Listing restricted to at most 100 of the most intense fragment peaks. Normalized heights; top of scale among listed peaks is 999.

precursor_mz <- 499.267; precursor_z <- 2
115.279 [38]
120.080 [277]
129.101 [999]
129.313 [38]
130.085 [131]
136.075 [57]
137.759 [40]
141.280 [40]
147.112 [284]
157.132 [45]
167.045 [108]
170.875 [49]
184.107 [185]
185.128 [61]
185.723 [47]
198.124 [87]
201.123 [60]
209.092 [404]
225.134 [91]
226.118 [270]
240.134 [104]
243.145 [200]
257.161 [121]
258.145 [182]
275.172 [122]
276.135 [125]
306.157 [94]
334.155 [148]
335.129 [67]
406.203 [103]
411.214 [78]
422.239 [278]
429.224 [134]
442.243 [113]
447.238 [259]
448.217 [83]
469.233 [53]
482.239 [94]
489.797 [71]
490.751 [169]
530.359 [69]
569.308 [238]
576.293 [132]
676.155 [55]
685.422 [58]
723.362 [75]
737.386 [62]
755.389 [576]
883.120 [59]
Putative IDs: {"NKWFFQK": "secure"}
Elemental formula: C50H68N12O10; Explained intensity: 67%; Cleavages seen: 6 of 6; From protein: Large ribosomal subunit protein eL27 (RPL27, P61353); Protein positions: 127-133; Species: Homo sapiens; Observed mass: 996.519 Da
Peak labels: 147.112 [y1]; 275.172 [y2]; 422.239 [y3]; 569.308 [y4]; 755.389 [y5]; 442.243 [y6^2]; 243.145 [b2]; 429.224 [b3]; 576.293 [b4]; 723.362 [b5]; 129.101 [y1-H2O]; 130.085 [y1-NH3]; 257.161 [y2-H2O]; 258.145 [y2-NH3]; 225.134 [b2-H2O]; 226.118 [b2-NH3]; 411.214 [b3-H2O]; 490.751 [prec-NH3^2]; 276.135 [internal FQ]; 306.157 [internal WF-CO]; 334.155 [internal WF]; 120.080 [imm(F)]

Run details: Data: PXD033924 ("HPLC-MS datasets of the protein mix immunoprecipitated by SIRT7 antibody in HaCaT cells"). The sample was obtained from Homo sapiens. Sample conditions: strain: HaCaT; material: keratinocyte cell lysate; medium: DMEM with 10% fetal bovine serum. The peptides result from digestion with trypsin. Peptides were fragmented with HCD and the spectra were recorded on Orbitrap Fusion.